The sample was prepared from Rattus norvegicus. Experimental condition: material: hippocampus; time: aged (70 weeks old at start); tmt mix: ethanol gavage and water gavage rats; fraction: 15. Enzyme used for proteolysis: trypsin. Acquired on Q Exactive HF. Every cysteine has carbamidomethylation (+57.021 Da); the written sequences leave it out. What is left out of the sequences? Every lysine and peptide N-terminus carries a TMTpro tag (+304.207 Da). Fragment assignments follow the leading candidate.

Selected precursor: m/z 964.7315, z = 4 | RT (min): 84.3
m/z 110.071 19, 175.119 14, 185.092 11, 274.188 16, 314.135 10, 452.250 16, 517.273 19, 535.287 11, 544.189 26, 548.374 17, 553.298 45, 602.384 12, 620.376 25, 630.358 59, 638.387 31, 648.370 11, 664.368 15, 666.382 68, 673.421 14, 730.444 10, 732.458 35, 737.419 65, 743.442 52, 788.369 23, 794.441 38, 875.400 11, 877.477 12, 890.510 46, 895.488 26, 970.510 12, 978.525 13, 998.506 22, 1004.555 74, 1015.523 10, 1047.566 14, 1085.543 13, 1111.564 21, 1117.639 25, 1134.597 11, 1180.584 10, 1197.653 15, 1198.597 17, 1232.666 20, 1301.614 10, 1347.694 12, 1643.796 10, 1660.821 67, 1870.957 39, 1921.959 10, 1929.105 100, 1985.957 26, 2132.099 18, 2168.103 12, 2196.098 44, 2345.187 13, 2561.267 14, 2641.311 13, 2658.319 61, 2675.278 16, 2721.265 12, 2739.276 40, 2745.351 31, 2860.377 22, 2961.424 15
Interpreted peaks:
175.119 y1
274.188 y2
517.273 y4
630.358 y5
743.442 y6
890.510 y7
1004.555 y8
1117.639 y9
1232.666 y10
1347.694 y11
1660.821 y14
1870.957 y16
2345.187 y20
2561.267 y22
2658.319 y23
2745.351 y24
2860.377 y25
2961.424 y26
452.250 b1
553.298 b2
666.382 b3
737.419 b4
794.441 b5
895.488 b6
1111.564 b8
1198.597 b9
1985.957 b16
2196.098 b18
2739.276 b23
1643.796 y14-17
2641.311 y23-17
535.287 b2-18
602.384 b3-64
648.370 b3-18
673.421 b4-64
730.444 b5-64
877.477 b6-18
978.525 b7-18
1047.566 b8-64
1134.597 b9-64
1180.584 b9-18
1921.959 b16-64
2132.099 b18-64
2675.278 b23-64
2721.265 b23-18
638.387 a3
2168.103 a18
185.092 int. SP
314.135 int. PTD
544.189 int. PSEDD
110.071 Imm-H
Ranking:
- M(+15.99)TIAGTTDSPTDVTHHPIPSEDDINFILNEVR (99%)
Elemental formula: C160[13C]7H264N42[15N]2O58S
Calculated mass: 3854.8957 Da
Mass error: +0.3 ppm
Intensity explained: 81%
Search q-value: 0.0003